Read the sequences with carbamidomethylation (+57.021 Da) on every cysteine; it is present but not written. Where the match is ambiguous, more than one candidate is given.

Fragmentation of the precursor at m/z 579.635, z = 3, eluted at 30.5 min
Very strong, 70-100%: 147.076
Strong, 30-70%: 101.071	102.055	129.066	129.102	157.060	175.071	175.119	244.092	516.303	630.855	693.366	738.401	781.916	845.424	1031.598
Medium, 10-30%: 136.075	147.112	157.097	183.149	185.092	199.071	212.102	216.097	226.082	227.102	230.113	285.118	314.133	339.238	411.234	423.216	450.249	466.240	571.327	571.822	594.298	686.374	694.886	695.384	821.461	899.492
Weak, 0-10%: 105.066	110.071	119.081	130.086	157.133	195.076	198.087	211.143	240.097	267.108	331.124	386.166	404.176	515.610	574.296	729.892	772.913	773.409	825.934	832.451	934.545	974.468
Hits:
#1 SSSSQTQPLKVQYQR | 0.99
Modified residues: none | Formula: C73H121N23O26 | Calculated monoisotopic mass: 1735.8853 Da | Intensity explained: 64% | Backbone bonds with an ion: 11 of 14 | Protein match: Golgin subfamily B member 1 (GOLGB1, Q14789) | Taxon: Homo sapiens | Observed mass: 1735.883 Da | Order taken from the database: T6-Q7, Y13-Q14
Labelled peaks: 101.07 Imm-Q | 136.08 Imm-Y | 147.08 a2 | 157.06 b2-H2O | 175.07 b2 | 175.12 y1 | 183.15 int. PL-CO | 198.09 int. SQ-H2O | 211.14 int. PL | 212.10 int. QT-H2O | 216.10 int. SQ | 230.11 int. QT | 244.09 b3-H2O | 331.12 b4-H2O | 339.24 int. PLK | 404.18 int. SSQT | 411.23 y6(2+) | 466.24 y3 | 516.30 y8(2+) | 571.82 y9-NH3(2+) | 594.30 y4 | 630.86 y10(2+) | 686.37 y11-NH3(2+) | 693.37 y5 | 694.89 y11(2+) | 695.38 y11(2+) 13C | 729.89 y12-NH3(2+) | 738.40 y12(2+) | 772.91 y13-H2O(2+) | 773.41 y13-NH3(2+) | 781.92 y13(2+) | 821.46 y6 | 934.55 y7 | 1031.60 y8

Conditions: Sample species: Homo sapiens. Experimental condition: method: strong cation exchange fractionation; extract: strong cation exchange peptide fraction; fraction: SCX fraction 5. Proteins were cut into peptides with trypsin. The spectra were recorded with HCD fragmentation.